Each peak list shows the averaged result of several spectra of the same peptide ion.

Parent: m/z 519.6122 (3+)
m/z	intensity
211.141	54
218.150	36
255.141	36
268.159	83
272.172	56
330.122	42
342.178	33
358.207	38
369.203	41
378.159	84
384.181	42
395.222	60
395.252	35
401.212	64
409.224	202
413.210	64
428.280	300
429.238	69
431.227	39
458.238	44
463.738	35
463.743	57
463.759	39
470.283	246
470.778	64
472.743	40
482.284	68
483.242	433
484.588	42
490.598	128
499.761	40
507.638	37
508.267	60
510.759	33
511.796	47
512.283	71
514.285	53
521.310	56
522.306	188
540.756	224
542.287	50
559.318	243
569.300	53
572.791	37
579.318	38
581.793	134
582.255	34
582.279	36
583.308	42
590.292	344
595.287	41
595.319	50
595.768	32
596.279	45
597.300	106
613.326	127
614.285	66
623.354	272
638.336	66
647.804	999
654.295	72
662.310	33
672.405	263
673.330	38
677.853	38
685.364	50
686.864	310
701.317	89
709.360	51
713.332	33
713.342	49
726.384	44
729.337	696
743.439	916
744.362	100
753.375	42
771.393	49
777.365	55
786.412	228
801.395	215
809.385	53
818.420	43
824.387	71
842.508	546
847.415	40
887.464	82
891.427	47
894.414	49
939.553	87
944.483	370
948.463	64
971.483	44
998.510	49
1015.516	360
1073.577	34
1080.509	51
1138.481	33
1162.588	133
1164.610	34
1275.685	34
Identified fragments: 272.17: y2, 409.22: y3, 522.31: y4, 623.35: y5, 786.41: y6, 887.46: y7, 944.48: y8, 472.74: y8(2+), 1015.52: y9, 508.27: y9(2+), 1162.59: y10, 581.79: y10(2+), 1275.69: y11, 638.34: y11(2+), 686.86: y12(2+), 458.24: y12(3+), 490.60: y13(3+), 395.22: b4, 542.29: b5, 613.33: b6, 771.39: b8, 255.14: y2-17, 463.74: y8-18(2+), 572.79: y10-18(2+), 677.85: y12-18(2+), 726.38: y13-18(2+), 595.32: b6-18, 753.38: b8-18, 358.21: internal PLF, 429.24: internal PLFA, 583.31: internal PPLFAG
Top candidate: SPPLFAGTYTLHPR
Confidence: 99%
Modifications: none
Chemical formula: C73H109N19O19
Calculated mass: 1555.8147 Da
Explained intensity: 29%
Order taken from the database: P13-R14

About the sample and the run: Sample from Zea mays. MS/MS fragmentation: CID.